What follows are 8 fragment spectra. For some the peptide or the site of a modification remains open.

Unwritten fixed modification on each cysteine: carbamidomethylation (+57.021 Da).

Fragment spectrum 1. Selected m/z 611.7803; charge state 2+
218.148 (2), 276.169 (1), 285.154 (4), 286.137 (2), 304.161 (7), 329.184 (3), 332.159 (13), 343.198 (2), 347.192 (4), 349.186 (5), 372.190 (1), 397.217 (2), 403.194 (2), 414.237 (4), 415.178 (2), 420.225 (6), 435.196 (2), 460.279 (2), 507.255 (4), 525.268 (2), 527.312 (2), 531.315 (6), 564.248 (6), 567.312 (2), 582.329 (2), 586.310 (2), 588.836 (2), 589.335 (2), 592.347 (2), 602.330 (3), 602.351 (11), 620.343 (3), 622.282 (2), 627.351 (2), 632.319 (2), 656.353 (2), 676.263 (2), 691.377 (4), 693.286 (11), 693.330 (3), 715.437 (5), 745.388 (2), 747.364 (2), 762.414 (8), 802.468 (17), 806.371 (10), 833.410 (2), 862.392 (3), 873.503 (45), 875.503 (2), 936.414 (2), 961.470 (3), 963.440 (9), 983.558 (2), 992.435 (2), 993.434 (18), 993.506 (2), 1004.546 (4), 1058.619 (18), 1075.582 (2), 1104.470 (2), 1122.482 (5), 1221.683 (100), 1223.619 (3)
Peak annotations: -
ID: none found
Neutral mass: 1221.546 Da

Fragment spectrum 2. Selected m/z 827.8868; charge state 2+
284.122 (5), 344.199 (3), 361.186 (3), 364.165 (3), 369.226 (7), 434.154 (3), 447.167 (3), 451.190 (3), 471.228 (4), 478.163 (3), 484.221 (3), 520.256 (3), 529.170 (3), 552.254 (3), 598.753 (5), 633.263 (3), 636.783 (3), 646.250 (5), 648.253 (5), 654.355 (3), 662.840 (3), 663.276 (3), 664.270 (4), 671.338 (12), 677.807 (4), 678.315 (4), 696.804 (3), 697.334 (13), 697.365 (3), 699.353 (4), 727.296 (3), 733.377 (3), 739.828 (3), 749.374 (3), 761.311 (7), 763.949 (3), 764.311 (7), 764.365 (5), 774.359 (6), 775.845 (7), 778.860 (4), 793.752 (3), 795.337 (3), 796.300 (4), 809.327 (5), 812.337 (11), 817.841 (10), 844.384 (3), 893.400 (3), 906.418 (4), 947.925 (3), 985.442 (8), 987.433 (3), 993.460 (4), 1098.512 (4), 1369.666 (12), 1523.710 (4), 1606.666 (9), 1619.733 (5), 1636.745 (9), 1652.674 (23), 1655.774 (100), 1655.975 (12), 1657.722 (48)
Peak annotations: -
ID: unknown
Neutral mass: 1653.759 Da

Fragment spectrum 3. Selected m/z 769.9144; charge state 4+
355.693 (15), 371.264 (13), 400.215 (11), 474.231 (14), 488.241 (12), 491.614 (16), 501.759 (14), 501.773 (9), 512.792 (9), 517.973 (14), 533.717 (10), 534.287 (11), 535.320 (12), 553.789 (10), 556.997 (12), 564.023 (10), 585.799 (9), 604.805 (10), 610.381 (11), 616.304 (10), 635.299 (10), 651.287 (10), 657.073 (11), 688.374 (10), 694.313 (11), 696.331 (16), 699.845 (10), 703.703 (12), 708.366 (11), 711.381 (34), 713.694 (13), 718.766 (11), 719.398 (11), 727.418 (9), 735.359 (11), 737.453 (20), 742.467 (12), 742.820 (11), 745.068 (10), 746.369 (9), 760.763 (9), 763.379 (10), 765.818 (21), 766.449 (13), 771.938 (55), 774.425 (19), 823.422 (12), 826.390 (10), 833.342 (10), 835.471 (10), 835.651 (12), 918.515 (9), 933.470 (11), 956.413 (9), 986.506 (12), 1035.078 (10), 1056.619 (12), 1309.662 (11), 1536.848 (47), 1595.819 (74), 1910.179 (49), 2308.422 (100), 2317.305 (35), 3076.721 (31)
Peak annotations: -
ID: none found
Neutral mass: 3075.628 Da

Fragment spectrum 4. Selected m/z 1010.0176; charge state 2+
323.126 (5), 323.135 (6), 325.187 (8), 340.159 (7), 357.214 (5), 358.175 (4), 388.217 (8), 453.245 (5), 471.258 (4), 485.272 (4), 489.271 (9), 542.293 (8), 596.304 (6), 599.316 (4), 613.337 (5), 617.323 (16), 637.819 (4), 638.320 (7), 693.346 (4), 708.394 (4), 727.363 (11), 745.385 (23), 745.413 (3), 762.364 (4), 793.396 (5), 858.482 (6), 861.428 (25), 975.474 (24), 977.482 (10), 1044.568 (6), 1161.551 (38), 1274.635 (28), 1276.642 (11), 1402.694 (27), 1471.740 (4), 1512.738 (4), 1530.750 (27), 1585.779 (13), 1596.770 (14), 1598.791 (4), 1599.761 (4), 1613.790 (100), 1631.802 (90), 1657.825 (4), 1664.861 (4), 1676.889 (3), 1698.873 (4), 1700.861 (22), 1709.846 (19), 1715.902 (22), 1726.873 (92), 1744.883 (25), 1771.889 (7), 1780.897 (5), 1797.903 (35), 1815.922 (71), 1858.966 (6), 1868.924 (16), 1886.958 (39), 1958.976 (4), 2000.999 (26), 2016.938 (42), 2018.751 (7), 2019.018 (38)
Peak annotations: -
ID: unidentified
Neutral mass: 2018.021 Da

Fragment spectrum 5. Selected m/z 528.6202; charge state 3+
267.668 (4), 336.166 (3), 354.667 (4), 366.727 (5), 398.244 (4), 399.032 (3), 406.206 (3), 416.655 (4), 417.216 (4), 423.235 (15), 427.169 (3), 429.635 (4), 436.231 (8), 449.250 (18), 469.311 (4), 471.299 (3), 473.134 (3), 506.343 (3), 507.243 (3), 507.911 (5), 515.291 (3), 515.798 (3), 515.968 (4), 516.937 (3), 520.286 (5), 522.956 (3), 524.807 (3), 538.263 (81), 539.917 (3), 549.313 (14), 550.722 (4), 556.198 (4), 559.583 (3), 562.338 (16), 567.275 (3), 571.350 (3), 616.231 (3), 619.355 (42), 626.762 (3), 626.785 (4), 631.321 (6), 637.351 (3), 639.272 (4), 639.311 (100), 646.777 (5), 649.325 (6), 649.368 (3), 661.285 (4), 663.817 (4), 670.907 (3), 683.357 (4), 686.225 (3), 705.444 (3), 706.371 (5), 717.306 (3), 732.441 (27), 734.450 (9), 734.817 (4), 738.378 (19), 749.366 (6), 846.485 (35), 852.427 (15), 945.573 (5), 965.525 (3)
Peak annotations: -
ID: no peptide assigned
Neutral mass: 1582.839 Da

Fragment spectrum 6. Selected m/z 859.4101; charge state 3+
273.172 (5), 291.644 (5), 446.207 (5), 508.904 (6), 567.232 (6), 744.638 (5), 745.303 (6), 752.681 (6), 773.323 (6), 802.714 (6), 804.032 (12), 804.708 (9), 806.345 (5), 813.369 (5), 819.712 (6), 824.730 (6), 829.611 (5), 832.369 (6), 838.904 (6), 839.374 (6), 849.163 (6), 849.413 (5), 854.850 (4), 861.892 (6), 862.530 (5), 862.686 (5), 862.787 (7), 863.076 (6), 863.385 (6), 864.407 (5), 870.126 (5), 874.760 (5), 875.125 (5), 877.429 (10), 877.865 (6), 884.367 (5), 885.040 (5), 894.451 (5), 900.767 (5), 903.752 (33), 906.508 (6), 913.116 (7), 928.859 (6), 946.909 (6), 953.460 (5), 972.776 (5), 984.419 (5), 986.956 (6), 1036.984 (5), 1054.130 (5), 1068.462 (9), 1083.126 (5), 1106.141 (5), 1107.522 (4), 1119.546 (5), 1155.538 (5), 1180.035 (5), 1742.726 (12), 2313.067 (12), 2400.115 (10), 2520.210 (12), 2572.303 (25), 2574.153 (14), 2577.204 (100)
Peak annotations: -
ID: unknown
Neutral mass: 2575.208 Da

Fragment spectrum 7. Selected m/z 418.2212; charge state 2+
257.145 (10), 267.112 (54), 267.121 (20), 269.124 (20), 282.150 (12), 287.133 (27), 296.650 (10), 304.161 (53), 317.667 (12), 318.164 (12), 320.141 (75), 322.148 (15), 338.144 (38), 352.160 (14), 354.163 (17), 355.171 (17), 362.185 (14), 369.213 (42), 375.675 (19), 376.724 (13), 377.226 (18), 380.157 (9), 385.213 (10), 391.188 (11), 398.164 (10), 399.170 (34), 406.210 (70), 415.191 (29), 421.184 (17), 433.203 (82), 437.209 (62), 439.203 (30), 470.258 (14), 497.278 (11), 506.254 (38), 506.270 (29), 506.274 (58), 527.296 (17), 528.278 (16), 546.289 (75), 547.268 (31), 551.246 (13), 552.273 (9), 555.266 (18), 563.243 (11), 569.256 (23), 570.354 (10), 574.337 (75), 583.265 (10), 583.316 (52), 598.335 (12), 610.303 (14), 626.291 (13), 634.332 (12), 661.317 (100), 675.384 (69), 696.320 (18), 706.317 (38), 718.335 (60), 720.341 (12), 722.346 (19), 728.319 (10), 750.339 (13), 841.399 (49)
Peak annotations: -
ID: unidentified
Neutral mass: 834.428 Da

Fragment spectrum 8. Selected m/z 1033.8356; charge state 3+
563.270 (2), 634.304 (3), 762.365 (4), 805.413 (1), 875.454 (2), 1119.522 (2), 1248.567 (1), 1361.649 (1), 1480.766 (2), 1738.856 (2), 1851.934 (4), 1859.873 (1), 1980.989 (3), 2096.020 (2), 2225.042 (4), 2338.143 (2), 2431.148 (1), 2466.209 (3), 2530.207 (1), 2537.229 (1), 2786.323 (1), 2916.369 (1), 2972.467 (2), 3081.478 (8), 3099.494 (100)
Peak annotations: -
ID: unknown
Neutral mass: 3098.485 Da

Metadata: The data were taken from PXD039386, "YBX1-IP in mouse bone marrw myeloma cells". Sample origin: Mus musculus. Proteins interacting with YBX1 were immunoprecipitated from total lysate of mouse bone marrow myeloma cells using a YBX1 antibody and identified by mass spectrometry. Recorded for this sample: material: bone marrow myeloma cells; treatment: immunoprecipitation with anti-YBX1 antibody; extract: YBX1 immunoprecipitate, in-gel trypsin digest. Cleavage enzyme: trypsin. Precursors were fragmented using CID; instrument: Q Exactive HF.